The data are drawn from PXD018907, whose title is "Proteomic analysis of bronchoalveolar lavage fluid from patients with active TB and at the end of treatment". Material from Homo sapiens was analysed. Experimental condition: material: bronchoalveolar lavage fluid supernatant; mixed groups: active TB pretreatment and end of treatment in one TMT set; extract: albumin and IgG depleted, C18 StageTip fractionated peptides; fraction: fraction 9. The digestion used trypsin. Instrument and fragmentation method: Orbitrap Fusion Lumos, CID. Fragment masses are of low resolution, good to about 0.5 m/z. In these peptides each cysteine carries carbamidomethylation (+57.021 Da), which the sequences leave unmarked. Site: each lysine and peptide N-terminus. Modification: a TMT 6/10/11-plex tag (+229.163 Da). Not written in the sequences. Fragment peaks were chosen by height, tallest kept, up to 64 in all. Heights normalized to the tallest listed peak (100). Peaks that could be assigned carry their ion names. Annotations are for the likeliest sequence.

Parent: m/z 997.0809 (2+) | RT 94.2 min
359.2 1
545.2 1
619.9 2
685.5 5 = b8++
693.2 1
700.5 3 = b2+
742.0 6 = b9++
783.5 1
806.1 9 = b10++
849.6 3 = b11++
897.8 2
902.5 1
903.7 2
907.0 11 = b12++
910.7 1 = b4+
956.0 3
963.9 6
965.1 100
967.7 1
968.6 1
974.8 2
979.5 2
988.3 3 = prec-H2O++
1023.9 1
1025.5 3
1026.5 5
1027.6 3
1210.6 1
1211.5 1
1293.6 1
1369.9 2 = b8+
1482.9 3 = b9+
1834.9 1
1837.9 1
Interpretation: LKPLLNTMIQSNY
Est. probability: 99%
Mods: only the fixed ones
Calculated monoisotopic mass: 1992.1484 Da
Precursor error: -0.6 ppm
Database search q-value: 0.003
Source protein: Transcobalamin-1 (TCN1, P20061)
Protein positions: 36-48
Neutral mass: 1992.147 Da
Order not shown by the fragments: L1-K2, P3-L4, L5-M8